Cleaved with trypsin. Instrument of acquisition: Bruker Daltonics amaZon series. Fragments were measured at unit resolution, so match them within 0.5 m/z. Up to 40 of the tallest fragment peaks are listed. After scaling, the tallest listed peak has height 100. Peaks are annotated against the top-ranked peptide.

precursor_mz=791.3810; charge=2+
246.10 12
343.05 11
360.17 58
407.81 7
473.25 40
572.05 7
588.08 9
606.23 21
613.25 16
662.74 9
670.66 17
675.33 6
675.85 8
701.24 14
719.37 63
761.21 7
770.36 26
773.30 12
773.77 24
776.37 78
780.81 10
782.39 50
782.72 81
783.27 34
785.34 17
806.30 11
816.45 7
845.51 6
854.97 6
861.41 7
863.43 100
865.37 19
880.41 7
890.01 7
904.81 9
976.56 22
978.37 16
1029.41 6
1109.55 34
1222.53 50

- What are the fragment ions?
    246.10 y2
  360.17 y3
  473.25 y4
  776.37 y7
  863.43 y8
  976.56 y9
  675.33 y12 2+
  606.23 b5
  806.30 b7
  978.37 b9
  1109.55 b10
  1222.53 b11
  701.24 b6-H2O or y6-H2O
  719.37 y6 or b6
  782.72 precursor-H2O 2+

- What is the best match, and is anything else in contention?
  TMEMLLSGDMINAR (99%)

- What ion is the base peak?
  For m/z 863.43, the assignment is y8: the last 8 residues (SGDMINAR), charge 1+.

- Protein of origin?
  Enoyl-CoA hydratase domain-containing protein 3, mitochondrial (dsmv_3133, S7UMY0), residues 156 to 169.